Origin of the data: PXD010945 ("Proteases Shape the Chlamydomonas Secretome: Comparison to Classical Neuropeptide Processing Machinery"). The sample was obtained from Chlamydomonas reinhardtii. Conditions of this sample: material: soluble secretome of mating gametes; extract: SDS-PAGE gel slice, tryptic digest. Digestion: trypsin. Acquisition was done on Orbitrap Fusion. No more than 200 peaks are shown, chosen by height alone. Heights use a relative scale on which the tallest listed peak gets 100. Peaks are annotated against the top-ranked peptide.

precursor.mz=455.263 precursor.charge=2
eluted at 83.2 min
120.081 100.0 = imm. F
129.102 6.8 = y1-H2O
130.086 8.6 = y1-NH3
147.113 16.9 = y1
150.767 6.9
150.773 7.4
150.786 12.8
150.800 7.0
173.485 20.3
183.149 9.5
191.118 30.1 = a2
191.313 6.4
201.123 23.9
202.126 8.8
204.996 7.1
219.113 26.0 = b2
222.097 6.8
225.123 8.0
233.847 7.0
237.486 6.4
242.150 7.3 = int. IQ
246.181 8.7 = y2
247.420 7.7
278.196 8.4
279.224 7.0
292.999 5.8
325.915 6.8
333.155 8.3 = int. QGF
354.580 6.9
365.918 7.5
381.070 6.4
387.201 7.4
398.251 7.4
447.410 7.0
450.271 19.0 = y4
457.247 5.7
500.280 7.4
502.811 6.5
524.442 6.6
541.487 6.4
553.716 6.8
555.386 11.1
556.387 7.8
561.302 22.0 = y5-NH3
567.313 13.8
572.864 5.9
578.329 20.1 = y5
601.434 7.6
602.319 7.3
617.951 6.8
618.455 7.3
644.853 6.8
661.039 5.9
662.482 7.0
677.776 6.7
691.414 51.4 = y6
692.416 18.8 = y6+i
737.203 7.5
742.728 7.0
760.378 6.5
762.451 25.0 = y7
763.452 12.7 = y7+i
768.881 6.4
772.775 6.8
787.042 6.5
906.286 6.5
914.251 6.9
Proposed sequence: FAIQGFVK
Conf.: 99%
Modifications: none
Chemical formula: C45H68N10O10
Monoisotopic mass: 908.5120 Da
Share of listed intensity explained: 49%
Protein match: GrpE protein homolog (CHLRE_08g370450v5, A8JES1)
Neutral mass: 908.511 Da